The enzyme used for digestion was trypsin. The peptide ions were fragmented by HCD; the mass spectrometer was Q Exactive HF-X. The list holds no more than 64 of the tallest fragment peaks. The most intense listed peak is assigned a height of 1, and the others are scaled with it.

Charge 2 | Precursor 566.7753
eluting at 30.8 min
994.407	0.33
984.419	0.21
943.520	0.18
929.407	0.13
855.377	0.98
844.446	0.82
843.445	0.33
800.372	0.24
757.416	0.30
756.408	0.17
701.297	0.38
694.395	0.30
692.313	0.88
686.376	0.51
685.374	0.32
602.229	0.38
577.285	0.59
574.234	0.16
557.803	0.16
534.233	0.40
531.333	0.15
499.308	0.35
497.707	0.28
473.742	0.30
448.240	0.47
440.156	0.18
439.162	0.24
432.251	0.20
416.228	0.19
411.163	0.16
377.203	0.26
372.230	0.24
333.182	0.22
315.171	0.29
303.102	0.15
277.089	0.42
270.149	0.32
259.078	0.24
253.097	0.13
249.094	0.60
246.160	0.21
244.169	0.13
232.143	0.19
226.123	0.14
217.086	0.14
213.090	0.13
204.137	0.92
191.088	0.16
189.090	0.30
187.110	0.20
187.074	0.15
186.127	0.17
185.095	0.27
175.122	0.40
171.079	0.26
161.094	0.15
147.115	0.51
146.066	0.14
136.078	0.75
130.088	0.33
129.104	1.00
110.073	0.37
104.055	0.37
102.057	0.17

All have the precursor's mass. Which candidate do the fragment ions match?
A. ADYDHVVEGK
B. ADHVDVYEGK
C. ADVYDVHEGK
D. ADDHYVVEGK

D.

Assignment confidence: 99%
Labelled peaks: 147.115: y1; 204.137: y2; 333.182: y3; 432.251: y4; 416.228: y7²⁺; 473.742: y8²⁺; 187.074: b2; 439.162: b4; 602.229: b5; 701.297: b6; 800.372: b7; 929.407: b8; 129.104: y1-H2O; 130.088: y1-NH3; 186.127: y2-H2O; 187.110: y2-NH3; 315.171: y3-H2O; 574.234: a5; 102.057: imm(E); 110.073: imm(H); 136.078: imm(Y)